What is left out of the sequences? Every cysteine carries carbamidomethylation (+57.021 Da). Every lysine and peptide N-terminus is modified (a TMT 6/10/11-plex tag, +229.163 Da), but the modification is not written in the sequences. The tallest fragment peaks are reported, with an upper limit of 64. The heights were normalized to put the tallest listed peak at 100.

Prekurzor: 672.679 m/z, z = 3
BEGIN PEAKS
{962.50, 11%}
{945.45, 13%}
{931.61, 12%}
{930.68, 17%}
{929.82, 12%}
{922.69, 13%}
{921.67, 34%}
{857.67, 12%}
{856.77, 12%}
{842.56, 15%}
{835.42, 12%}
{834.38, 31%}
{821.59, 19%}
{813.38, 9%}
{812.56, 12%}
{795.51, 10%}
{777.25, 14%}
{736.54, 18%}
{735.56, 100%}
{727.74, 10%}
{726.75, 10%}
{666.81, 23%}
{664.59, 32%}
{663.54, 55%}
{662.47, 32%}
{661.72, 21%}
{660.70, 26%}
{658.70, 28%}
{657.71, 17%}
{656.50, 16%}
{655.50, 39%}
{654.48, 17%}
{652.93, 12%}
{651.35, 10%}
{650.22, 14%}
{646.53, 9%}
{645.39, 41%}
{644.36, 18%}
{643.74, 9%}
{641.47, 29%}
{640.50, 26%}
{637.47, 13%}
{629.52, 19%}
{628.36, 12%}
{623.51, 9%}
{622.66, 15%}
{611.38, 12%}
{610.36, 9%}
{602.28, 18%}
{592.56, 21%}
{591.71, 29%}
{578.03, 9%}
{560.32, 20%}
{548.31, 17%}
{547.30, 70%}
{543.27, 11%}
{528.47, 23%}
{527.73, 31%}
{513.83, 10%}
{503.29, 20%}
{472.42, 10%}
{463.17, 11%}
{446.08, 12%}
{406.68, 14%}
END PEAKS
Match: RLQGQLEQGDDTAAER
Confidence in the match: 99%
PTMs: only the fixed ones; Chemical formula: C79[13C]4H139N26[15N]O31; Intensity explained: 30%; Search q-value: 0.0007; Residues whose order the peaks leave open: R1-Q5, L6-E7, G9-D10, A14-E15
Fragment annotation:
BEGIN PEAKS
{962.50, 11%} y9
{945.45, 13%} none
{931.61, 12%} none
{930.68, 17%} none
{929.82, 12%} none
{922.69, 13%} none
{921.67, 34%} b15++
{857.67, 12%} none
{856.77, 12%} none
{842.56, 15%} none
{835.42, 12%} y8 13C
{834.38, 31%} y8
{821.59, 19%} b13++
{813.38, 9%} none
{812.56, 12%} b5
{795.51, 10%} none
{777.25, 14%} none
{736.54, 18%} none
{735.56, 100%} b11++
{727.74, 10%} none
{726.75, 10%} none
{666.81, 23%} none
{664.59, 32%} none
{663.54, 55%} none
{662.47, 32%} y6
{661.72, 21%} none
{660.70, 26%} none
{658.70, 28%} none
{657.71, 17%} none
{656.50, 16%} none
{655.50, 39%} none
{654.48, 17%} none
{652.93, 12%} none
{651.35, 10%} none
{650.22, 14%} none
{646.53, 9%} none
{645.39, 41%} none
{644.36, 18%} none
{643.74, 9%} none
{641.47, 29%} none
{640.50, 26%} none
{637.47, 13%} none
{629.52, 19%} none
{628.36, 12%} none
{623.51, 9%} none
{622.66, 15%} none
{611.38, 12%} none
{610.36, 9%} none
{602.28, 18%} none
{592.56, 21%} none
{591.71, 29%} none
{578.03, 9%} none
{560.32, 20%} none
{548.31, 17%} y5 13C
{547.30, 70%} y5
{543.27, 11%} none
{528.47, 23%} none
{527.73, 31%} b7++
{513.83, 10%} none
{503.29, 20%} none
{472.42, 10%} none
{463.17, 11%} none
{446.08, 12%} y4
{406.68, 14%} none
END PEAKS

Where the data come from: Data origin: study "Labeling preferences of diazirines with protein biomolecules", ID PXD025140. Sampled organism(s): Homo sapiens. The sample: strain: SK-N-SH; material: cells; extract: streptavidin enrichment of probe-labelled proteins, tryptic peptides; fraction: fraction 1. The sample was digested using trypsin. Fragmentation: CID; instrument: Orbitrap Fusion. The fragment scans are low resolution (about ±0.5 m/z).